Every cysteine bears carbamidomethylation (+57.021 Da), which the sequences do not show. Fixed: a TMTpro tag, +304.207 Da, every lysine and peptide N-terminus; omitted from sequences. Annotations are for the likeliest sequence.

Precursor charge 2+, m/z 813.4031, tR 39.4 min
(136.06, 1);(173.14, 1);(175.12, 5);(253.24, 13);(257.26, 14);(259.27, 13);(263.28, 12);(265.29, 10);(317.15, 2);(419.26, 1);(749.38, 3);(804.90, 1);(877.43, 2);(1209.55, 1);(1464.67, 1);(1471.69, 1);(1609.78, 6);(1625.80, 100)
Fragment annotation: 175.12 is y1 +R | 749.38 is y7 | 419.26 is b1 +N | 877.43 is b5 | 804.90 is prec-17^2 | 1625.80 is prec
Assignment: NQTNDSASLSER - 0.90
Modified residues: only the fixed ones
Formula: C58[13C]7H109N19[15N]2O27
Share of listed intensity explained: 60%
Backbone bonds with an ion: 3 of 11

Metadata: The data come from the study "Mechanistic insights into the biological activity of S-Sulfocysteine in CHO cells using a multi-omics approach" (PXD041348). The material is from Cricetulus griseus. The digestion used trypsin. Instrument for these spectra: timsTOF Pro.